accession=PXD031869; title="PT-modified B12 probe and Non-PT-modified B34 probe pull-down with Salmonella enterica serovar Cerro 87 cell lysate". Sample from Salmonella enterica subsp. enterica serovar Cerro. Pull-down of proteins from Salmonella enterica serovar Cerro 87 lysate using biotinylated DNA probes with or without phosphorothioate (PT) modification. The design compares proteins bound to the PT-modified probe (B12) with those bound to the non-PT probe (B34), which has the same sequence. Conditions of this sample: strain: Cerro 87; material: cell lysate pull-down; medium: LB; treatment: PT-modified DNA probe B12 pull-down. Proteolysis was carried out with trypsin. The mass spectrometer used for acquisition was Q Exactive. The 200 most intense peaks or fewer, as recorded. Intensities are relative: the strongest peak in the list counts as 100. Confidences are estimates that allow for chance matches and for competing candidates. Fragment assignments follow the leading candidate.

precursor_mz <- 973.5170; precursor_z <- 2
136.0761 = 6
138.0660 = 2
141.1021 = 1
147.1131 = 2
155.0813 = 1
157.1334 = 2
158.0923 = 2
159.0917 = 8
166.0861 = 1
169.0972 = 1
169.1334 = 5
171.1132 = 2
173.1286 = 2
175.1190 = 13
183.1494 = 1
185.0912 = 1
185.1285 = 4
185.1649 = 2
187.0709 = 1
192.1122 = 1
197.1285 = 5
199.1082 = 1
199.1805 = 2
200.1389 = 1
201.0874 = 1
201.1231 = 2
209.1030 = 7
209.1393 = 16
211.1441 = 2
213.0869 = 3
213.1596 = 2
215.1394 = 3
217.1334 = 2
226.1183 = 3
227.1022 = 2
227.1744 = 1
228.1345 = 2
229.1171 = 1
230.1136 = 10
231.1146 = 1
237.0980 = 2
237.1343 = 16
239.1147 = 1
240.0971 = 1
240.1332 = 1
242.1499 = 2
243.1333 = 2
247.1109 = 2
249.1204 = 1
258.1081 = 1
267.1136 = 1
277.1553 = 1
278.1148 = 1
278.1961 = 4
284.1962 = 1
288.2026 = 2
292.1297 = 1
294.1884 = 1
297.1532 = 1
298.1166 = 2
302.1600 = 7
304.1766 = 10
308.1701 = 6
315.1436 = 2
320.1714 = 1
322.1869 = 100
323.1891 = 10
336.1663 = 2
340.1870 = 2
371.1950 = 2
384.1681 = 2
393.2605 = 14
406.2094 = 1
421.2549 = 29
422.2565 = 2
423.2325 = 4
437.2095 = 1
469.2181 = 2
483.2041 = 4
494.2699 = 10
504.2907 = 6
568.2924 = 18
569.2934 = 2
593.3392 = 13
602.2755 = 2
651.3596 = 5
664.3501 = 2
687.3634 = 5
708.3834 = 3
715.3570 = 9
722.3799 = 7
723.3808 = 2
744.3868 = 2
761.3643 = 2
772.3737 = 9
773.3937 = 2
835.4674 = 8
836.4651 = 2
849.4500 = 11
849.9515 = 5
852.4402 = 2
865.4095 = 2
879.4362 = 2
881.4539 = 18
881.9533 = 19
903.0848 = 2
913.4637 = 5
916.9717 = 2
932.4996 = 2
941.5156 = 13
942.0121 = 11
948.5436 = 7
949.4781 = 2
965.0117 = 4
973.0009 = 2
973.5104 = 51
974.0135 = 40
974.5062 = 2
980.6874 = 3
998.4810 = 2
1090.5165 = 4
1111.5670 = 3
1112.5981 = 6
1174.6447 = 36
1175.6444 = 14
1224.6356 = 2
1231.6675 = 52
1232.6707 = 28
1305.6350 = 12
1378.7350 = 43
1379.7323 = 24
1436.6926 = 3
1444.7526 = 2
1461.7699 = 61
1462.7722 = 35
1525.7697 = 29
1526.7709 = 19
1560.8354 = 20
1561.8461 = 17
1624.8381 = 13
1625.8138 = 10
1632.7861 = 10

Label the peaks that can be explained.
internal-GP: 155.08
a2: 157.13
y1-NH3: 158.09
internal-VA: 171.11
y1: 175.12
b2: 185.13
internal-PE-CO: 199.11
internal-II-CO: 199.18
internal-EV-CO: 201.12
internal-AH: 209.10
internal-HV-CO: 209.14
internal-EI-CO: 215.14
internal-PE: 227.10
internal-II: 227.17
internal-EV: 229.12
internal-HV: 237.13
internal-EI: 243.13
internal-VM[Oxidation]: 247.11
a3: 294.19
b3-H2O: 304.18
internal-AHV: 308.17
b3: 322.19
b3 M+1: 323.19
internal-PEI: 340.19
internal-HVM[Oxidation]: 384.17
a4: 393.26
y3-NH3: 406.21
b4: 421.25
b4 M+1: 422.26
y3: 423.23
y4: 494.27
b5-CH4SO: 504.29
b5: 568.29
b5 M+1: 569.29
y5: 593.34
b6-CH4SO: 651.36
a6: 687.36
b7-CH4SO: 708.38
b6: 715.36
y6: 722.38
y6 M+1: 723.38
a7: 744.39
b7: 772.37
y7: 835.47
y7 M+1: 836.47
y15-CH4SO^2+: 849.45
y15-CH4SO^2+ M+1: 849.95
y15^2+: 881.45
y15^2+ M+1: 881.95
y16^2+: 916.97
p-CH4SO^2+: 941.52
p-CH4SO^2+ M+1: 942.01
y8: 948.54
p^2+: 973.51
p^2+ M+1: 974.01
b9: 998.48
b10: 1111.57
y10: 1174.64
y10 M+1: 1175.64
b11: 1224.64
y11: 1231.67
y11 M+1: 1232.67
y12: 1378.74
y12 M+1: 1379.73
y13-CH4SO: 1461.77
y13-CH4SO M+1: 1462.77
y13: 1525.77
y13 M+1: 1526.77
y14-CH4SO: 1560.84
y14-CH4SO M+1: 1561.85
b15: 1624.84

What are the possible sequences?
LAHVM[Oxidation]FGPEIIEVATFR 99%

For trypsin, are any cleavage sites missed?
None were missed.